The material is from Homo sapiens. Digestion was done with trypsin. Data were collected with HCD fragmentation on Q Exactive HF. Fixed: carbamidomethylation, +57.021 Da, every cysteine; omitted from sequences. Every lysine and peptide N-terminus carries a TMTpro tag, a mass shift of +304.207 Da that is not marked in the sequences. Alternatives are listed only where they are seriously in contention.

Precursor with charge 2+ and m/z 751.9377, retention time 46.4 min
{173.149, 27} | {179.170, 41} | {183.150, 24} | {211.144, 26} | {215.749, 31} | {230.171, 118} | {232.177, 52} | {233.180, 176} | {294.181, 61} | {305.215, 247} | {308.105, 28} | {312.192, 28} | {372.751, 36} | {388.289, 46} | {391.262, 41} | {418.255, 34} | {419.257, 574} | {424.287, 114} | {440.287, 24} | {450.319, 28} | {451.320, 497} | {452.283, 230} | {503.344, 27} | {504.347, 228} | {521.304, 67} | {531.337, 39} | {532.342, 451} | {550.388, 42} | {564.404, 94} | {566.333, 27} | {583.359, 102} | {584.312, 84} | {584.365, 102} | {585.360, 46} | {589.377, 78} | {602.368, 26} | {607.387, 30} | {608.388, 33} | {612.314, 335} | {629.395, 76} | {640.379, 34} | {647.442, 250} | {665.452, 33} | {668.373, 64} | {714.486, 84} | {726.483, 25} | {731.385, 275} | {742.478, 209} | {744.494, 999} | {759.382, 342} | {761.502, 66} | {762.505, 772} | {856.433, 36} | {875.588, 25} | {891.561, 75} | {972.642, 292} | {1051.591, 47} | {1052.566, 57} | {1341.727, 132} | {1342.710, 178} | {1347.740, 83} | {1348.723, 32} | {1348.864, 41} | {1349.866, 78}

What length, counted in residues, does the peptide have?
Residue count: 7.

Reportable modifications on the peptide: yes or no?
No.

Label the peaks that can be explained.
y1 +K 451.32 | y2 +V 550.39 | y3 +P 647.44 | y4 +P 744.49 | y4(2+) 372.75 | y5 +F 891.56 | y6 +C 1051.59 | b1 +F 452.28 | b2 +C 612.31 | b3 +F 759.38 | b4 +P 856.43 | b6 +PV 1052.57 | y4-18 726.48 | a1 424.29 | a3 731.39 | int(PPV) 294.18 | intact tag 305.22

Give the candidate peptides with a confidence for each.
FCFPPVK [99%]
Likely also present: NIPIPTLK (2+, m/z 752.49): b2 532.34 | y2 564.40 | b3 629.40 | y3 665.45 | b4 742.48 | y4 762.51 | y5 875.59 | y6 972.64